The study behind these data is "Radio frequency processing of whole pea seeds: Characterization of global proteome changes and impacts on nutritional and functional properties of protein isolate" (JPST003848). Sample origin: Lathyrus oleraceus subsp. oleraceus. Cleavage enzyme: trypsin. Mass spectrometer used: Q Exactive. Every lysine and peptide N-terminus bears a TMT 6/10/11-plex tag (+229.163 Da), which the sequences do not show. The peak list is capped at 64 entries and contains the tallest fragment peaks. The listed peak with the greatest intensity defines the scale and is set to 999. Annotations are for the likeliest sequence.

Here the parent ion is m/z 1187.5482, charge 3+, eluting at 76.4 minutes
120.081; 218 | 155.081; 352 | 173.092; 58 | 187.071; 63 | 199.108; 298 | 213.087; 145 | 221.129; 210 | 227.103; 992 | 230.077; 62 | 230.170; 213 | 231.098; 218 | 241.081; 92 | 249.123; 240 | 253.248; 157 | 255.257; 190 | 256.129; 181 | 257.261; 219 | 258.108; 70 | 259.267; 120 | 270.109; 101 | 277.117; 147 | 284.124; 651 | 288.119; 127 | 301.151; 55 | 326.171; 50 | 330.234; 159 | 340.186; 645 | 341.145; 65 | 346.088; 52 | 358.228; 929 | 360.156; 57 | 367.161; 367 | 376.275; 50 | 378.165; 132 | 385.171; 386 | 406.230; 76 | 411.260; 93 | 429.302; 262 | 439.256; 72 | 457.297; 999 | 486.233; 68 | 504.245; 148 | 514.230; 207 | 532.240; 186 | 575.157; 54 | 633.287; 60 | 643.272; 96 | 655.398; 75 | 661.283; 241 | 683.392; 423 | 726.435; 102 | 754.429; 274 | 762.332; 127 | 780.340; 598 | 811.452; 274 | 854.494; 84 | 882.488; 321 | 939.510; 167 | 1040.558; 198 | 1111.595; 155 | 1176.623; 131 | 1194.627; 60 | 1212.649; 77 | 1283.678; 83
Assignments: 780.340 [y7]; 358.228 [b1 +Q]; 457.297 [b2 +V]; 683.392 [b4 +PE]; 754.429 [b5 +A]; 811.452 [b6 +G]; 882.488 [b7 +A]; 939.510 [b8 +G]; 1040.558 [b9 +T]; 1111.595 [b10 +A]; 1212.649 [b11 +T]; 1283.678 [b12 +A]; 231.098 [y2-18]; 378.165 [y3-18]; 762.332 [y7-18]; 1194.627 [b11-18]; 330.234 [a1]; 429.302 [a2]; 655.398 [a4]; 726.435 [a5]; 854.494 [a7]; 155.081 [internal PG]; 173.092 [internal TA]; 187.071 [internal GE]; 199.108 [internal PE-28]; 221.129 [internal TF-28]; 227.103 [internal PE]; 230.077 [internal ND]; 249.123 [internal TF]; 258.108 [internal QE]; 270.109 [internal GET-18]; 277.117 [internal FE]; 284.124 [internal PGE]; 288.119 [internal GET]; 301.151 [internal TAQ]; 326.171 [internal VPE]; 340.186 [internal PEL]; 346.088 [internal DDD]; 385.171 [internal PGET]; 439.256 [internal VPEL]; 532.240 [internal PGETF]; 661.283 [internal PGETFE]; 120.081 [immonium F]; 230.170 [intact tag]
Rank 1: QVPEAGAGTATAQEENDDDDVPELVPGETFET (fairly confident)
Modified residues: only the fixed ones
Precursor mass error: +1.8 ppm
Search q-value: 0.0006
Source protein: Nascent polypeptide-associated complex subunit beta (KIW84_074232, A0A9D4ZXR2)
Protein positions: 148-179
Measured neutral mass: 3559.623 Da